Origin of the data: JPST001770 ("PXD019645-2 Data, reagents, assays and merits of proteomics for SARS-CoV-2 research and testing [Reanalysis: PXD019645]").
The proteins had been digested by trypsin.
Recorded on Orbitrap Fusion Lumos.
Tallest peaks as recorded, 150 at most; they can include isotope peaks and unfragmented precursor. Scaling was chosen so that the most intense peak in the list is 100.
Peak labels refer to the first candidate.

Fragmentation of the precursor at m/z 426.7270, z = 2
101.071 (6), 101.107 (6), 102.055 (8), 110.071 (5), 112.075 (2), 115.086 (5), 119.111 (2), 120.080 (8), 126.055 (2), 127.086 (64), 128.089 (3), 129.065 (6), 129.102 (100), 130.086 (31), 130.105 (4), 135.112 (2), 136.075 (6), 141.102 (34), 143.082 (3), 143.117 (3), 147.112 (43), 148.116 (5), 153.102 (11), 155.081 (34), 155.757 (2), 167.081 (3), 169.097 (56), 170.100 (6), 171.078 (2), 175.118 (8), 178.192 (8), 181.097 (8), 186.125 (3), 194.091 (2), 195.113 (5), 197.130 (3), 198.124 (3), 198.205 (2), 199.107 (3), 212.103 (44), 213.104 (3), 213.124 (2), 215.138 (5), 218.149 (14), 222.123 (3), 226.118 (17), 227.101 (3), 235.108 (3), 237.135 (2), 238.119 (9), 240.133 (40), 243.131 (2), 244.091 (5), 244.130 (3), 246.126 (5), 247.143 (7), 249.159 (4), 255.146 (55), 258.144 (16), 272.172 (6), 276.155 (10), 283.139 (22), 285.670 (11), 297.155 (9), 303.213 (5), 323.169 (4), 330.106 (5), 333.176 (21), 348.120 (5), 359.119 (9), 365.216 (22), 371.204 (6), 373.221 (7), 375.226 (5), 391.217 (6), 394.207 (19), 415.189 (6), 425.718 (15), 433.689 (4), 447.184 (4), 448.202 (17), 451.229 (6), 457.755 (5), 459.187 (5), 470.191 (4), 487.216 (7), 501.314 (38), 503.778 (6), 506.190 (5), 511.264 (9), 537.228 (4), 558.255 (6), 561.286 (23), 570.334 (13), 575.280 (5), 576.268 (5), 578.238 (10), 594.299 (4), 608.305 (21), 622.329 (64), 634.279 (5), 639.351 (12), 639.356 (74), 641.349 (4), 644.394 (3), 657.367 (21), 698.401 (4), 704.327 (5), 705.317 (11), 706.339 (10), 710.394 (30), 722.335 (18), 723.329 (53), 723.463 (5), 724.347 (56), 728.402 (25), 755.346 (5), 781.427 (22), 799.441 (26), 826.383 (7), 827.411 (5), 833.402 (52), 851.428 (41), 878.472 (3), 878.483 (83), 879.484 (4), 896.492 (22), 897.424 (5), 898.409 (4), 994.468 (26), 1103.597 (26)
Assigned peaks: a(1)+ at 101.107 | Imm-E at 102.055 | y(1)-H2O+ at 129.102 | y(1)-NH3+ at 130.086 | y(1)-H2O+ isotope at 130.105 | Imm-Y at 136.075 | y(1)+ at 147.112 | y(1)+ isotope at 148.116 | y(2)-H2O+ at 258.144 | y(2)+ at 276.155 | y(3)+ at 333.176 | y(4)+ at 448.202 | y(5)+ at 561.286 | b(6)+ at 706.339 | y(6)+ at 724.347
Candidate sequences:
- KYIDGEK - 90%
Chemical formula: C38H61N9O13
Error: +0.7 ppm
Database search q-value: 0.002
Precursor neutral mass: 851.439 Da
Residues the ladder does not order: none